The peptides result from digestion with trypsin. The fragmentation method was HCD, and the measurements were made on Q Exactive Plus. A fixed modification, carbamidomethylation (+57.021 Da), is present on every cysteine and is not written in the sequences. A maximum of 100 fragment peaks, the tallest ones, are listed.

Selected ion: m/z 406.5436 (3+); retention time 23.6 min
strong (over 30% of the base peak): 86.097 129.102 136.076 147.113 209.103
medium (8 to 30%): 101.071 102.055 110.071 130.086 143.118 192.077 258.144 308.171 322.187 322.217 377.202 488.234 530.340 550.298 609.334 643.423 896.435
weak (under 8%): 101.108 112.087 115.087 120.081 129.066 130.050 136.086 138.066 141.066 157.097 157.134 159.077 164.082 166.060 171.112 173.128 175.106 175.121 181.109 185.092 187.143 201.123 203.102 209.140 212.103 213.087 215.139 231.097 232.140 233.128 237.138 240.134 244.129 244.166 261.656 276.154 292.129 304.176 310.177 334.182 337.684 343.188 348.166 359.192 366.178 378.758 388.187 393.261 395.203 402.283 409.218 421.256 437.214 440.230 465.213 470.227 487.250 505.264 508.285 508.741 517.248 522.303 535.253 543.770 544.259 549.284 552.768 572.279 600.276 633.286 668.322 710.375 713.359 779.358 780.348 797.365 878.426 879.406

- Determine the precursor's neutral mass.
  Result 1216.609 Da; calc: (m/z − 1.00728) × 3.

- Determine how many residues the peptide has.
  10 residues long.

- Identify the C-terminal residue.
  The residue is lysine (K).

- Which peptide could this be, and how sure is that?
  IAHVEYQTEK, 99%

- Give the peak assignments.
  L/I immonium at 86.097, Y immonium at 136.076, int. AH at 209.103, y1 at 147.113, y1-H2O at 129.102, H immonium at 110.071, y1-NH3 at 130.086, y3 at 377.202, b3 at 322.187, E immonium at 102.055, y7 at 896.435, Q immonium at 101.071, b5 at 550.298, y4-NH3 at 488.234, int. AHV at 308.171, y2-H2O at 258.144, y6 at 797.365, int. AH-CO at 181.109, y5 at 668.322, y8²⁺ at 517.248, y9²⁺ at 552.768, int. TE-CO at 203.102, b4 at 421.256, int. AHVE at 437.214, y2 at 276.154, y4-H2O at 487.250, y4 at 505.264, y7-NH3 at 879.406, y6-H2O at 779.358, y9-NH3²⁺ at 544.259, y8-NH3²⁺ at 508.741, a2 at 157.134, int. HVE-H2O at 348.166, int. YQ at 292.129, a5 at 522.303, int. HVE at 366.178, int. TE at 231.097, b6 at 713.359, K immonium at 101.108, a4 at 393.261, int. TE-H2O at 213.087, y4-H2O²⁺ at 244.129, y7-H2O at 878.426, b3-H2O at 304.176, y3-H2O at 359.192

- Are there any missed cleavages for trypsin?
  The peptide contains none.

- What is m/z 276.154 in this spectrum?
  The ion y2 gives the peak at m/z 276.154; it corresponds to the last 2 residues (EK), charge 1+.